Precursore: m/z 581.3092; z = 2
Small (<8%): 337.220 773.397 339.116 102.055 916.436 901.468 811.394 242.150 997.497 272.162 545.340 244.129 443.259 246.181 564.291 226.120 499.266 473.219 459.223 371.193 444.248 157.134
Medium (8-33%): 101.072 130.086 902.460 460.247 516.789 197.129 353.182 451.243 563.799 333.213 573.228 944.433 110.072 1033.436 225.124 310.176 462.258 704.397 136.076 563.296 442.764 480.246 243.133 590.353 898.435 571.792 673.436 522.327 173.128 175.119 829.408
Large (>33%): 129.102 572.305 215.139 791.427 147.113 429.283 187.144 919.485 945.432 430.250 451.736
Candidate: ELQSNKESVK (almost certain, 99%)
Molecular formula: C48H84N14O19
Calculated mass: 1160.6037 Da
Bonds covered: 9 of 9
Organism: Homo sapiens
Order taken from the database: none
Labelled peaks: Imm-Q 101.07, a1+ 102.06, y1-H2O+ 129.10, y1-NH3+ 130.09, y1+ 147.11, a2+ 215.14, b2-H2O+ 225.12, int(LQ) 242.15, b2+ 243.13, y2+ 246.18, y3+ 333.21, b3-H2O+ 353.18, b3+ 371.19, y4-H2O+ 444.25, y8-H2O++ 451.24, y8-NH3++ 451.74, int(SNKE) 459.22, y8++ 460.25, y4+ 462.26, y9++ 516.79, precursor-H2O++ 572.31, y5+ 590.35, y6+ 704.40, y7+ 791.43, b7-H2O+ 811.39, b7+ 829.41, b8-H2O+ 898.44, y8-H2O+ 901.47, y8-NH3+ 902.46, b8+ 916.44, y8+ 919.49, b9-H2O+ 997.50

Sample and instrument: Source species: Homo sapiens. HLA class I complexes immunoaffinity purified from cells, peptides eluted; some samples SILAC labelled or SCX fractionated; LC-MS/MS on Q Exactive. Recorded for this sample: strain: HCC1937; material: cells; extract: HLA class I bound peptides (immunoprecipitation); method: Q Exactive. Spectra were acquired by HCD fragmentation.